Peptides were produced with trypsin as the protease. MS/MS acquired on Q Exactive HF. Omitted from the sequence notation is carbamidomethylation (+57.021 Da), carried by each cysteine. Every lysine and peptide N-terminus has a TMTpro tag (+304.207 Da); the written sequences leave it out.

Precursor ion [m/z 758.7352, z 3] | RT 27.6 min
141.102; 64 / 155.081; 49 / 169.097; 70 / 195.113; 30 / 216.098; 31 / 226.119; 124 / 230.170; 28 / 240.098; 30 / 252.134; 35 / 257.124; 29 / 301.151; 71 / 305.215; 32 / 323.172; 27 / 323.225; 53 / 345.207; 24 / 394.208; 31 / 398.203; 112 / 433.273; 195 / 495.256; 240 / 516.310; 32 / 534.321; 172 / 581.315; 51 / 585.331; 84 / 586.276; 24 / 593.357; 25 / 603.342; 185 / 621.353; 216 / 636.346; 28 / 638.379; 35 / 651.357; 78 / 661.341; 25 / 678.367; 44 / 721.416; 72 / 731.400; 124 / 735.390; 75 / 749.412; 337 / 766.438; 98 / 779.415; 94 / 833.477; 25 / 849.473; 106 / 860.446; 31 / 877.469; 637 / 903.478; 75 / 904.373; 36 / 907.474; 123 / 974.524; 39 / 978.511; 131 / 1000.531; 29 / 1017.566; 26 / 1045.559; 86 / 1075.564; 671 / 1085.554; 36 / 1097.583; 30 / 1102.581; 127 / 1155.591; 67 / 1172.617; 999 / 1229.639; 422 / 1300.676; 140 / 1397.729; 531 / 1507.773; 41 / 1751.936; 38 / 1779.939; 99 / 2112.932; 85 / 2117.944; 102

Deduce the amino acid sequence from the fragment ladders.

A precursor at m/z 758.7352 with charge 3+ means a neutral mass of 2273.184 Da.

The y-ion series, read from the C-terminus, with a start of 19.018 (water plus a proton):
y 301.151: +282.133 = a gap of unknown composition
y 398.203: +97.052 = P
y 495.256: +97.053 = P
y 651.357: +156.101 = R
y 779.415: +128.058 = Q
y 907.474: +128.059 = Q
y 978.511: +71.037 = A
y 1075.564: +97.053 = P
y 1172.617: +97.053 = P
y 1229.639: +57.022 = G
y 1300.676: +71.037 = A
y 1397.729: +97.053 = P
Final y -> MH+: 876.46 = a gap of unknown composition

Starting from a proton (1.007), the b series reads from the N-terminus:
b1 433.273: +432.266 = Q with the terminal +304.21
b2 534.321: +101.048 = T
b3 621.353: +87.032 = S
b4 749.412: +128.059 = Q
b5 877.469: +128.057 = Q
b6 974.524: +97.055 = P
b7 1045.559: +71.035 = A
b8 1102.581: +57.022 = G
b 1779.939: +677.358 = a gap of unknown composition

So far the sequence reads QTSQQPAGPPAQQRPP[gap 282.133], with masses in place of the unread parts.

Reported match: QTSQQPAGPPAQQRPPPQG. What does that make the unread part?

282.133 Da is PQG, whose residues add up to 282.133.
Peptide mass: 2273.184 Da (calculated).

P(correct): 99%
Labelled peaks: 141.10 int PA-CO, 155.08 int GP, 169.10 int PA, 195.11 int PP, 216.10 int SQ, 226.12 int QP, 252.13 int GPP, 257.12 int QQ, 301.15 y3, 305.22 tag ion, 323.17 int PPQ, 394.21 int PPAQ, 398.20 y4, 433.27 b1, 495.26 y5, 516.31 b2-H2O, 534.32 b2, 581.32 int PAQQR, 593.36 a3, 603.34 b3-H2O, 621.35 b3, 651.36 y6, 678.37 int PPAQQR, 721.42 a4, 731.40 b4-H2O, 749.41 b4, 779.42 y7, 849.47 a5, 860.45 b5-NH3, 877.47 b5, 907.47 y8, 974.52 b6, 978.51 y9, 1017.57 a7, 1045.56 b7, 1075.56 y10, 1085.55 b8-NH3, 1102.58 b8, 1155.59 y11-NH3, 1172.62 y11, 1229.64 y12, 1300.68 y13, 1397.73 y14, 1751.94 a14, 1779.94 b14